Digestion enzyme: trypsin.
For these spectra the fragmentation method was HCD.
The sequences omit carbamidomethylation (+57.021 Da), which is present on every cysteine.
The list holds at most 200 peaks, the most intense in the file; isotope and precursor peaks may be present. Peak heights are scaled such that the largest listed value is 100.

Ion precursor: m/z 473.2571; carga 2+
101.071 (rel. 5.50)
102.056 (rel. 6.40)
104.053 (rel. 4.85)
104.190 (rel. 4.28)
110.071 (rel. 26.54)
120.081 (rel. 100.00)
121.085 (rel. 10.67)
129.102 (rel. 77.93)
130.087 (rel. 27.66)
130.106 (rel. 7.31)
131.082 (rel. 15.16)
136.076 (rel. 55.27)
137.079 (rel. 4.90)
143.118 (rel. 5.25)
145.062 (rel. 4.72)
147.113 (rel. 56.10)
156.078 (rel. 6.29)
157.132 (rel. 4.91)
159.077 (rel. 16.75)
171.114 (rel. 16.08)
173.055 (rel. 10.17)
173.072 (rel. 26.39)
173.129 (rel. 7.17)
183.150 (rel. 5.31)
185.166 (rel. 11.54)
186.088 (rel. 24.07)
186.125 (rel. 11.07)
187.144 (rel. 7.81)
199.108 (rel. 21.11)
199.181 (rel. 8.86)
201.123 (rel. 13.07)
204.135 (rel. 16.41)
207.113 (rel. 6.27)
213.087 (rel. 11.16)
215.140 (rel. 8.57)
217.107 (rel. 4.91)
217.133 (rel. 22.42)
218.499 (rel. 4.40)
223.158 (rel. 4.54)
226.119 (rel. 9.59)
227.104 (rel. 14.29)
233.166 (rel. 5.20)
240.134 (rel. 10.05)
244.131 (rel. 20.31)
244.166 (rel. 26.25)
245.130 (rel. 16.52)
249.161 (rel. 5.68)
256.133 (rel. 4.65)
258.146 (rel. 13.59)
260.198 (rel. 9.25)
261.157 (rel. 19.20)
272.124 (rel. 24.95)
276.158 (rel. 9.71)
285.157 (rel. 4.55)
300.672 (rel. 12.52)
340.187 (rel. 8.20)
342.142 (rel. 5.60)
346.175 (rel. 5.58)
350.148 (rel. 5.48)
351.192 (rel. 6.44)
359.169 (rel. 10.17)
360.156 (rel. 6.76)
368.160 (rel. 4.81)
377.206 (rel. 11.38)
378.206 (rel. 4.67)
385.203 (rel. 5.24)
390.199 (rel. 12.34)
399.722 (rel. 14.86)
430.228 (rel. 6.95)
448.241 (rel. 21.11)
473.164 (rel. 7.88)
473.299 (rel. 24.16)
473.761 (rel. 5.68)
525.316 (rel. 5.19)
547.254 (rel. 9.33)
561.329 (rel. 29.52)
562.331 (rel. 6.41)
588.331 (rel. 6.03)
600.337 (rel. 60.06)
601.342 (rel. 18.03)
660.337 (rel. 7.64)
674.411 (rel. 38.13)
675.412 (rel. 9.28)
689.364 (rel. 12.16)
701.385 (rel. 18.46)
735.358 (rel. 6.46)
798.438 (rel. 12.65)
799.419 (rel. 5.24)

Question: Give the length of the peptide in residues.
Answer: A total of 8 residues.

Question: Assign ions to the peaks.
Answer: 147.113 (y1 +K), 261.157 (y2 +N), 390.199 (y3 +E), 600.337 (y5 +PI), 300.672 (y5^2+), 701.385 (y6 +T), 351.192 (y6^2+), 798.438 (y7 +P), 399.722 (y7^2+), 245.130 (b2 +FP), 346.175 (b3 +T), 129.102 (y1-H2O), 130.087 (y1-NH3), 244.131 (y2-NH3), 217.133 (a2), 340.187 (int. PIE), 102.056 (immonium E), 120.081 (immonium F), 121.085 (immonium F 13C), 130.106 (y1-H2O 13C), 601.342 (y5 13C)

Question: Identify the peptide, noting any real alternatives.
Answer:
#1 FPTPIENK, 99%